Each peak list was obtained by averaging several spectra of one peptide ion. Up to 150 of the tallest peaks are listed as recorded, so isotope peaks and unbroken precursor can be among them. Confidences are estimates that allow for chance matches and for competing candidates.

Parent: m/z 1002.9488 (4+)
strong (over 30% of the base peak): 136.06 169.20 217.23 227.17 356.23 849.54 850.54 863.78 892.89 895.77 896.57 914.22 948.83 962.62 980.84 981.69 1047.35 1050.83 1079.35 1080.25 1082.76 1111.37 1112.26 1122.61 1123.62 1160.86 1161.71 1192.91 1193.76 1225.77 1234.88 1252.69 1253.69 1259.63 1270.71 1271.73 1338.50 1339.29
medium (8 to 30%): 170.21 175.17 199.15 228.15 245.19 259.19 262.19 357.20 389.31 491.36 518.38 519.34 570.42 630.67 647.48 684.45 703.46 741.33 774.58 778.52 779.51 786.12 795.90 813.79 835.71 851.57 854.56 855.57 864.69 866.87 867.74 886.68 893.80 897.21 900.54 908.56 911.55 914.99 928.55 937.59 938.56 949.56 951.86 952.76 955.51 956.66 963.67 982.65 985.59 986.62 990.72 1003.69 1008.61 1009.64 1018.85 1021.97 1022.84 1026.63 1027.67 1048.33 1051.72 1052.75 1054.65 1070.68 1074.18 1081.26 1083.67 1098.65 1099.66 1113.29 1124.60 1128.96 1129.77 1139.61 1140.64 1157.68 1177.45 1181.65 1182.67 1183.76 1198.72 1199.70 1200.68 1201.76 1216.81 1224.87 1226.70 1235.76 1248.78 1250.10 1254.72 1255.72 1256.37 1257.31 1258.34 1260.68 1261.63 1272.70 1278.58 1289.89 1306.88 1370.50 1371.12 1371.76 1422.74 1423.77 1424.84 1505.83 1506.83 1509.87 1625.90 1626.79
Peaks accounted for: immonium Y (136.06); y1 (175.17); a2 (217.23); b2-H2O (227.17); b2 (245.19); y3 (389.31); y4 (518.38); y5 (647.48); b13(2+) (684.45); y6 (778.52); y6 iso1 (779.51); y7 (849.54); y7 iso1 (850.54); b8 (928.55); y8 (962.62); y8 iso1 (963.67); b9 (985.59); b9 iso1 (986.62); y18(2+) (1082.76); b10 (1098.65); b10 iso1 (1099.66); y19(2+) or y29(3+) (1111.37); y9 (1122.61); y9 iso1 (1123.62); b11-H2O (1181.65); b11-H2O iso1 (1182.67); y20(2+) (1192.91); b11 (1199.70); b11 iso1 (1200.68); b12-H2O (1252.69); b12-H2O iso1 (1253.69); y10 (1259.63); y10 iso1 (1260.68); b12 (1270.71); b12 iso1 (1271.73); y11 (1422.74); y11 iso1 (1423.77); b15 (1625.90); b15 iso1 (1626.79)
Suggested sequence: LMGDFNLHGLTAPEEYGGM[+15.9949]GLGYM[+15.9949]YHC[+57.0215]IAMEEITR (prob. 99%)
Mods: oxidation on M19, oxidation on M24 and carbamidomethylation on C27; Molecular formula: C174H262N44O55S5; Theoretical neutral mass: 4007.7661 Da; Bonds covered: 19 of 34; Order taken from the database: L1-M2, G3-H8, Y16-G17, G18-M24, I33-T34

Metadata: The biological material was derived from Zea mays. Fragmentation was carried out by HCD. The fragment scans are low resolution (about ±0.5 m/z).